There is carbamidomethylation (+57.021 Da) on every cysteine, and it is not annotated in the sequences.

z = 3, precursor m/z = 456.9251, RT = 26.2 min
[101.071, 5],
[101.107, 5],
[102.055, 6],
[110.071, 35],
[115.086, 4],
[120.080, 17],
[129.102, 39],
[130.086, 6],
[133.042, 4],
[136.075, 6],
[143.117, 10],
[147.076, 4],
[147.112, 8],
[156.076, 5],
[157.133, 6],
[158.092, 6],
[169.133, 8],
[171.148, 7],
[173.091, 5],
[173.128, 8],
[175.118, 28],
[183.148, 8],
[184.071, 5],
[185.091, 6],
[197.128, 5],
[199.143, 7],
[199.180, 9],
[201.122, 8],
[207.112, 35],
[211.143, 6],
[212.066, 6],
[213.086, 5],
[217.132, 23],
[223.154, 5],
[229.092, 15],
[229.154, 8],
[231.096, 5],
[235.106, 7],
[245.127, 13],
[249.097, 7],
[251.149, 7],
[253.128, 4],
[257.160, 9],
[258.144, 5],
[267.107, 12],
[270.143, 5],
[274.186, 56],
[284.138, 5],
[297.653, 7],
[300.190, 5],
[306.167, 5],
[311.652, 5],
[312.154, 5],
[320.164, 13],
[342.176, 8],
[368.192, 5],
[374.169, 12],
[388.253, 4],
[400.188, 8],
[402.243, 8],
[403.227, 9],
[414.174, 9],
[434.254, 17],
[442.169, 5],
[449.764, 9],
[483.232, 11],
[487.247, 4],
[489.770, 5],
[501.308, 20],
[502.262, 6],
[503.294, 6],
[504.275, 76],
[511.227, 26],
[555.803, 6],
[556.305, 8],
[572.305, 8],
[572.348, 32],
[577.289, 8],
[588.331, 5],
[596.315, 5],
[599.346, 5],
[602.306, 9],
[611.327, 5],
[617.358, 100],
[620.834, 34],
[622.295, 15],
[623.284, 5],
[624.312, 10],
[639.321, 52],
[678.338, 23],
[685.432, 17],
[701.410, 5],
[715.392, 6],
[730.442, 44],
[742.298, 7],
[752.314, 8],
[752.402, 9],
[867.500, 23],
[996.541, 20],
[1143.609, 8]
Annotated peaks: y1+ = 175.118, y2+ = 274.186, y3+ = 403.227, y4+ = 504.275, y5+ = 617.358, y6+ = 730.442, y7+ = 867.500, y7++ = 434.254, y8+ = 996.541, y9+ = 1143.609, y9++ = 572.305, y10++ = 620.834, b4+ = 502.262, b5+ = 639.321, b5++ = 320.164, b6+ = 752.402, y1-NH3+ = 158.092, y2-NH3+ = 257.160, y4-NH3+ = 487.247, y5-H2O+ = 599.346, y8-H2O++ = 489.770, b5-NH3+ = 622.295, b5-NH3++ = 311.652, b6-NH3++ = 368.192, a1+ = 101.107, a5+ = 611.327, int(TE-H2O) = 213.086, int(PF-CO) = 217.132, int(HI-CO) = 223.154, int(TE) = 231.096, int(PF) = 245.127, int(EH-H2O) = 249.097, int(HI) = 251.149, int(EH) = 267.107, int(PFE) = 374.169, int(FEH) = 414.174, int(PFEH) = 511.227, int(PFEHI) = 624.312, immonium E = 102.055, immonium H = 110.071, immonium F = 120.080
Peptide matches:
* KPFEHIITEVR - confident, 99%
Mods: none; Elemental formula: C63H101N17O17; Monoisotopic mass: 1367.7561 Da; Intensity explained: 60%; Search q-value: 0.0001; Measured neutral mass: 1367.753 Da; Cleavage: one end was not made by the enzyme; Residues the ladder does not order: none

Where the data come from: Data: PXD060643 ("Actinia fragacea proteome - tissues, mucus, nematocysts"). The sample comes from Actinia fragacea. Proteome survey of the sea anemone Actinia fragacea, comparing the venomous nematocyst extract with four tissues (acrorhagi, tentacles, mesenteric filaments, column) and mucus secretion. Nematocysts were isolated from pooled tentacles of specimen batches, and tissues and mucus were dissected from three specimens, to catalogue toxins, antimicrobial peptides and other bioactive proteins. Sample details: extract: SDT buffer protein extract, trypsin digest. Proteolysis: trypsin. Data were collected with HCD fragmentation on Q Exactive HF.